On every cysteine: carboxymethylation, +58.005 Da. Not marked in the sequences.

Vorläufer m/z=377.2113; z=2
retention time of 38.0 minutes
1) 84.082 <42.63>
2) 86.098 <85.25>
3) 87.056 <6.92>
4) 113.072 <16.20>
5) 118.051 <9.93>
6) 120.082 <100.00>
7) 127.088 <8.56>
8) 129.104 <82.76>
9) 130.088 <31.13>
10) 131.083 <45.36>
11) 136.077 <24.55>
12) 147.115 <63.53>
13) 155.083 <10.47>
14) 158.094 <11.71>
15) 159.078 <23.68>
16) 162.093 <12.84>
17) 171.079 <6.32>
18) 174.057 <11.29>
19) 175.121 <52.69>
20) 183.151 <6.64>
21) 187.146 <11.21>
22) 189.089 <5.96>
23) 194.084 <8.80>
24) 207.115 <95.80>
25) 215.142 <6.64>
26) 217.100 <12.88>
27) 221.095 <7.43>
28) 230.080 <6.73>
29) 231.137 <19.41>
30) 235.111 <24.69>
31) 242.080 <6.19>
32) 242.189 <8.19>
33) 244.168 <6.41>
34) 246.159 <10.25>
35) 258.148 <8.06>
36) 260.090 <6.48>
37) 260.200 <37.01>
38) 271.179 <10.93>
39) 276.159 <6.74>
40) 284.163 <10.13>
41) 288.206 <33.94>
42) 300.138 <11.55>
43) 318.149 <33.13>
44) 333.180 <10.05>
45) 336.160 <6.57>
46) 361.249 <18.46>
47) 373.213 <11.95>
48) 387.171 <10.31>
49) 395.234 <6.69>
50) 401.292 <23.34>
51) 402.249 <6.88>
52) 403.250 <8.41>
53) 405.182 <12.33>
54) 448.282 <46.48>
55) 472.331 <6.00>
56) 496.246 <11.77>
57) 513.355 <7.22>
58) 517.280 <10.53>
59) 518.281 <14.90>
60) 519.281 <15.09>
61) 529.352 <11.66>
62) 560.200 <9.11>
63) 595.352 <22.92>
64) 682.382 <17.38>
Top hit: ASFSTLK
Reliability: very high
Could also be: n/a
Molecular formula: C34H56N8O11 | Calculated monoisotopic mass: 752.4069 Da | Matched intensity: 51% | Backbone bonds with an ion: 6 of 6 | Neutral mass: 752.408 Da | Stretches of unproven order: none
Peak annotations: 84.082 Imm-K-NH3 | 86.098 Imm-L/I | 120.082 Imm-F | 129.104 y1-H2O | 130.088 y1-NH3 | 131.083 a2 | 147.115 y1 | 159.078 b2 | 242.189 y2-H2O | 260.200 y2 | 318.149 internal FST-H2O | 333.180 y6-NH3²⁺ | 336.160 internal FST | 361.249 y3 | 448.282 y4 | 595.352 y5 | 682.382 y6

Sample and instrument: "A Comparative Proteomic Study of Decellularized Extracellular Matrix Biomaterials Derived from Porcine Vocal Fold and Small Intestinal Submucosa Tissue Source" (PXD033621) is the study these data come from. The sample was sourced from Sus scrofa. Recorded for this sample: material: small intestinal submucosa; treatment: decellularized (commercial). Enzymatic digestion was performed using trypsin. These spectra were measured on Orbitrap Fusion.